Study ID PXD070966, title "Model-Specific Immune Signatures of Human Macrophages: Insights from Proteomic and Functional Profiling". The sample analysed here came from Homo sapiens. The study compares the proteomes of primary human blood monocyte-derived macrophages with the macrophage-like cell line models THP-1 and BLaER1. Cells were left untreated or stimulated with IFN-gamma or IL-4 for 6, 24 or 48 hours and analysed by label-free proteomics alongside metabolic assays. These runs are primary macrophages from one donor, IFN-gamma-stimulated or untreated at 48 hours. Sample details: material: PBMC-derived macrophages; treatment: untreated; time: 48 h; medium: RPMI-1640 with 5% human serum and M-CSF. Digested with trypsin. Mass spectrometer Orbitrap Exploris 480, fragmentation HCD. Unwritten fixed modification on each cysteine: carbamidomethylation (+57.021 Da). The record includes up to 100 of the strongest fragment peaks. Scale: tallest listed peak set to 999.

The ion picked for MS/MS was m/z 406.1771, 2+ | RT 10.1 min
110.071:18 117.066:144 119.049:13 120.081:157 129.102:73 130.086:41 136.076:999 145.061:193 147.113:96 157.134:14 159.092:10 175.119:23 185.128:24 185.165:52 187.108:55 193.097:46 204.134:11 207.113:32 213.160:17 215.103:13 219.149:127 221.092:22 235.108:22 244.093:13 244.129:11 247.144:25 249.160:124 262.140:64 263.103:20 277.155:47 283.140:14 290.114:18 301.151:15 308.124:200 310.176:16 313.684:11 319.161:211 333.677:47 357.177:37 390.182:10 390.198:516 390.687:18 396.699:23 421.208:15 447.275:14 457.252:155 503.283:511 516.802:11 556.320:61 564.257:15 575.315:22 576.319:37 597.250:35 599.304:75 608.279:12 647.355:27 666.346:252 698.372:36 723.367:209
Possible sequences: {"DVYDDGK": "95%"}
Modifications: none; Calculated mass: 810.3396 Da; Error: +0.1 ppm; Backbone bonds with an ion: 4 of 6; Measured neutral mass: 810.340 Da; Residues the ladder does not order: D1-V2, Y3-D4
Fragment matches: 136.076 (imm. Y), 319.161 (y3), 147.113 (y1), 129.102 (y1-18), 187.108 (a2), 130.086 (y1-17), 597.250 (y5), 301.151 (y3-18), 215.103 (b2), 204.134 (y2)
Likely also present: SGYLAGDK (2+, m/z 405.70): 145.061 (b2), 262.140 (y2), 308.124 (b3), 390.198 (y4), 421.208 (b4), 503.283 (y5), 666.346 (y6), 723.367 (y7)